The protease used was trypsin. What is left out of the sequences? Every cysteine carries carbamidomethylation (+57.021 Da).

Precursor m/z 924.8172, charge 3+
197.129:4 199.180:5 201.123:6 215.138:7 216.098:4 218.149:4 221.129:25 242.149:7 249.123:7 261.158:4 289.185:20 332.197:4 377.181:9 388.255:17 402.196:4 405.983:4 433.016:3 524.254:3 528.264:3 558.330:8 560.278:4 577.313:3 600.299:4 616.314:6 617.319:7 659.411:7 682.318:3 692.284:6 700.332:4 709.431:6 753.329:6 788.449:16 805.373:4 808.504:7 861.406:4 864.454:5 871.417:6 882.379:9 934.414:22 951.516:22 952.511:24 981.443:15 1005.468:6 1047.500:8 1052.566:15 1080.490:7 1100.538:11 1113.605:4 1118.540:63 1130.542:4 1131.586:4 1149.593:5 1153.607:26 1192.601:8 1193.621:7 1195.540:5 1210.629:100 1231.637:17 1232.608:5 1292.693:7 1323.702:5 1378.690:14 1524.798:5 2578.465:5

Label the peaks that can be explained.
[(1210.629, "y12"), (1118.540, "b10"), (1153.607, "y11"), (221.129, "a2"), (951.516, "y9"), (934.414, "b8"), (289.185, "y3"), (388.255, "y4"), (788.449, "y8"), (1052.566, "y10"), (1378.690, "b12"), (1100.538, "b10-H2O"), (377.181, "b3"), (1047.500, "b9"), (249.123, "b2"), (242.149, "int(QL)"), (659.411, "y7"), (201.123, "y2-NH3"), (1323.702, "y13"), (1524.798, "y15-NH3"), (332.197, "int(AIF)"), (261.158, "int(IF)"), (218.149, "y2"), (805.373, "b7"), (577.313, "y11 2+")]

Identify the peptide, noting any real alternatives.
TFQLEDAEIAIFALGTTYESAIVAAK, high